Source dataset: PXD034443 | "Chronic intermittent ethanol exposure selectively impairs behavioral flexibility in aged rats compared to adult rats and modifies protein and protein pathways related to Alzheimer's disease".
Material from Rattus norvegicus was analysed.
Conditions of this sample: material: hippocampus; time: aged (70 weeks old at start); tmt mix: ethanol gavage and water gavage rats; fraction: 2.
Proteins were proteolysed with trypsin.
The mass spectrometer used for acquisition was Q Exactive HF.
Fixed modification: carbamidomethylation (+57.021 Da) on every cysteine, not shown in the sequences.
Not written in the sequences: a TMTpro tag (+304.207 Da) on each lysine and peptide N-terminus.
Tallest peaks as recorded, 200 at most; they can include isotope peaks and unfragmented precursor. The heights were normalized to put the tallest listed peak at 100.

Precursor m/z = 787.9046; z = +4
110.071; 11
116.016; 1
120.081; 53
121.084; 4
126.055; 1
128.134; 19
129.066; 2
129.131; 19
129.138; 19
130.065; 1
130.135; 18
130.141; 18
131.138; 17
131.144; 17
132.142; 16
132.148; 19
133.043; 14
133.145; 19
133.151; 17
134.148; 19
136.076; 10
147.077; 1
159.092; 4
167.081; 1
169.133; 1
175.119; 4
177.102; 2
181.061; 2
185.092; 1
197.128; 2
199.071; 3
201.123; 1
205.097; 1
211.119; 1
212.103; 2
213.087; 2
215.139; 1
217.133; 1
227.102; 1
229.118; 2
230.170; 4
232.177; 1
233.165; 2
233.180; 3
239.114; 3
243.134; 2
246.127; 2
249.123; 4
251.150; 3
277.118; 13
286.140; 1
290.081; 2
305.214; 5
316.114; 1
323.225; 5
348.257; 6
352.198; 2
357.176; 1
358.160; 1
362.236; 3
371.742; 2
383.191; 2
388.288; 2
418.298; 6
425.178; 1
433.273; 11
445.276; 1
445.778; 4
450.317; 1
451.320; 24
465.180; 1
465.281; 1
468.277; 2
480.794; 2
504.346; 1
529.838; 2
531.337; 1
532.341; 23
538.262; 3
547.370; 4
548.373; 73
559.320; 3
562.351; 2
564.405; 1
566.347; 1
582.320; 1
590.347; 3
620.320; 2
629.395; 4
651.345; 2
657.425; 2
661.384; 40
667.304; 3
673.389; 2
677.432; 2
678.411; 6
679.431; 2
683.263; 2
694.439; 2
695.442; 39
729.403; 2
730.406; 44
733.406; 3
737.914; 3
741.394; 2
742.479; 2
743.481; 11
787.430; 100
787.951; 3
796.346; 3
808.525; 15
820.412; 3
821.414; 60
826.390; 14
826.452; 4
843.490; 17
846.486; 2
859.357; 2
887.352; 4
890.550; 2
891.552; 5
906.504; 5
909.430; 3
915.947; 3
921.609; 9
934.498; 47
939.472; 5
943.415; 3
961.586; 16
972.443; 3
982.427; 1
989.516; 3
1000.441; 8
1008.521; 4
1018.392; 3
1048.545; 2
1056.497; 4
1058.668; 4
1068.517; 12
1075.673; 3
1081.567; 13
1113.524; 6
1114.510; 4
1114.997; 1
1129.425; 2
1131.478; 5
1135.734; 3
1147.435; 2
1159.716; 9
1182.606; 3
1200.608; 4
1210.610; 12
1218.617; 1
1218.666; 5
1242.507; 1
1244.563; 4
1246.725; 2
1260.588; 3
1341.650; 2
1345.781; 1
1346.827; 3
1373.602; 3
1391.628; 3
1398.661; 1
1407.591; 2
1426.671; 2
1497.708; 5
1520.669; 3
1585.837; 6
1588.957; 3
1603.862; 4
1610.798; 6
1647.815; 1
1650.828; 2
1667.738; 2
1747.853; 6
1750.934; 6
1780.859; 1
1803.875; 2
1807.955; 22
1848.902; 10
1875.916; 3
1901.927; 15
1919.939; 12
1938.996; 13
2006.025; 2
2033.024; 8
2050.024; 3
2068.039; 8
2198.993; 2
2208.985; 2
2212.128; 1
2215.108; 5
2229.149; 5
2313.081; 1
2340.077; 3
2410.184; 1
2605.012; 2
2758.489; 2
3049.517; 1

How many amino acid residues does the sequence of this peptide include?
22 residues in total.

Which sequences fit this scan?
GAVECLFEMGFEEGETHLIFPK
ID confidence: firm

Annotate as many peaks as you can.
110.07 imm(H), 120.08 imm(F), 121.08 imm(F) 13C, 128.13 reporter, 129.13 reporter, 129.14 reporter, 130.14 reporter, 130.14 reporter, 131.14 reporter, 131.14 reporter, 132.14 reporter, 132.15 reporter, 133.04 imm(C(cam)), 133.15 reporter, 133.15 reporter, 134.15 reporter, 177.10 int(GF-CO), 201.12 int(VE-CO), 205.10 int(GF), 211.12 int(TH-CO), 229.12 int(VE), 239.11 int(TH), 249.12 int(FE-CO), 251.15 int(HL), 277.12 int(FE), 290.08 int(EC), 305.21 tag ion, 316.11 int(EEG), 352.20 int(THL), 362.24 b1, 425.18 int(GETH), 433.27 b2, 451.32 y1, 465.18 int(FEMG), 465.28 int(THLI), 504.35 a3, 529.84 y6²⁺, 532.34 b3, 548.37 y2, 661.38 b4, 673.39 y9²⁺, 677.43 y3-H2O, 678.41 y3-NH3, 695.44 y3, 729.40 y10-NH3²⁺, 737.91 y10²⁺, 808.53 y4, 821.41 b5, 906.50 a6, 921.61 y5, 934.50 b6, 1058.67 y6, 1081.57 b7, 1114.51 b17²⁺, 1159.72 y7, 1210.61 b8, 1341.65 b9, 1345.78 y9, 1398.66 b10, 1603.86 y11, 1750.93 y12, 1807.96 y13, 1939.00 y14, 2050.02 y15-H2O, 2068.04 y15, 2215.11 y16

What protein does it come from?
Peptide-N(4)-(N-acetyl-beta-glucosaminyl)asparagine amidase (Ngly1, Q5XI55), residues 70 to 91.

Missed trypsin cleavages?
None were missed.

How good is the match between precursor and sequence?
Calc. m/z 787.9049, error -0.4 ppm.